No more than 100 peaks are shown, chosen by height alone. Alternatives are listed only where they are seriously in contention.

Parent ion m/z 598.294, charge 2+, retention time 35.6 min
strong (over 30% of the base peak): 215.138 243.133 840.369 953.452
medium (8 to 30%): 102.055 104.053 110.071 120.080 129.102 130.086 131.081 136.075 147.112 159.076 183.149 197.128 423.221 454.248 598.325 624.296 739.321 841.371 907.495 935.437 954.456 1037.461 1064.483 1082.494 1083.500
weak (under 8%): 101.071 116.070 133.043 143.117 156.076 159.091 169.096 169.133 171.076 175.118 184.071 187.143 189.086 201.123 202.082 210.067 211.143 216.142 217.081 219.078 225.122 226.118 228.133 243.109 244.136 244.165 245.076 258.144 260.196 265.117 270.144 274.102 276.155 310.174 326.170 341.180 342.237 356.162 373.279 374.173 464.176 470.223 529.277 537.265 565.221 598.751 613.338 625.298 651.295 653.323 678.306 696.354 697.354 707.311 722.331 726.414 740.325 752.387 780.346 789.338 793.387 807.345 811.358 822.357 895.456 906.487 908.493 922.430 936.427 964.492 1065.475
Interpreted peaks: imm(E) = 102.06 | imm(F) = 120.08 | y1-18 = 129.10 | y1-17 = 130.09 | y1 = 147.11 | internal SN-18 = 184.07 | internal TD-28 = 189.09 | internal SN = 202.08 | a2 = 215.14 | a2 13C = 216.14 | internal TD = 217.08 | b2-18 = 225.12 | b2 = 243.13 | b2 13C = 244.14 | y2-18 = 258.14 | y2 = 276.16 | y3 = 423.22 | internal DSNF = 464.18 | y4 = 537.27 | y5 = 624.30 | y5 13C = 625.30 | y6 = 739.32 | y6 13C = 740.33 | y7-18 = 822.36 | y7 = 840.37 | y7 13C = 841.37 | y8-18 = 935.44 | y8-17 = 936.43 | y8 = 953.45 | y8 13C = 954.46 | y9-18 = 1064.48 | y9 = 1082.49 | y9 13C = 1083.50
What it could be:
#1 IELTDSNFEK (confidence 99%)
PTMs: none; Source protein: protein disulfide-isomerase (LOC116298807, A0A6P8I3T1); Residues: 160-169; Precursor neutral mass: 1194.573 Da

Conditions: The sample comes from Actinia fragacea. Conditions of this sample: extract: SDT buffer protein extract, trypsin digest. Protease used: trypsin. Fragmentation: HCD; instrument: Q Exactive HF.